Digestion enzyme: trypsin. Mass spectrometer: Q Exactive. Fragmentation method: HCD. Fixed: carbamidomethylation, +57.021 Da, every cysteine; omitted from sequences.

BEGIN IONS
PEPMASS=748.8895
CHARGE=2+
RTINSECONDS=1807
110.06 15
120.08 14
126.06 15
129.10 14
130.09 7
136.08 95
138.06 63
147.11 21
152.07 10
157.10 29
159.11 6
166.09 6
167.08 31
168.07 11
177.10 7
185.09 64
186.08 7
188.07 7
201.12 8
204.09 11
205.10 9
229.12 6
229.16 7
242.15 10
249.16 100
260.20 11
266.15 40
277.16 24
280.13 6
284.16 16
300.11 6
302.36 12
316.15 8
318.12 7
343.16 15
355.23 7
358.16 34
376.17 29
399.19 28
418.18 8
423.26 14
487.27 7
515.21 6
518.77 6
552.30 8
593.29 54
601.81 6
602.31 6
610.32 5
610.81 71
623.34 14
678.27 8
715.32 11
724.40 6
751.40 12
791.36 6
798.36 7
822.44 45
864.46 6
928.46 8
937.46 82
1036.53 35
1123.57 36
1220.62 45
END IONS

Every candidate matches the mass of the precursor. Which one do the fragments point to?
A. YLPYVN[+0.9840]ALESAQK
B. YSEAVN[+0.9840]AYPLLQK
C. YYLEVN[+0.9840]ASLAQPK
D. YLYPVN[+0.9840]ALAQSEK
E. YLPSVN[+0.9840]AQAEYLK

Option E.

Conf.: 0.99
Annotation: a(2) = 249.16, imm. Y = 136.08, y(8) = 937.46, y(11)++ = 610.81, internal-PS = 185.09, y(11) = 1220.62, y(7) = 822.44, internal-PSV-H2O = 266.15, y(10) = 1123.57, y(9) = 1036.53, internal-PS-H2O = 167.08, internal-PS-CO = 157.10, internal-PSVN[+0.9840] = 399.19, b(2) = 277.16, y(1) = 147.11, internal-PSV = 284.16, y(3) = 423.26, y(1)-H2O = 129.10, y(5) = 623.34, y(6) = 751.40, y(2) = 260.20, y(4) = 552.30, y(1)-NH3 = 130.09, y(9)++ = 518.77, y(11)-H2O++ iso1 = 602.31, y(11)-H2O++ = 601.81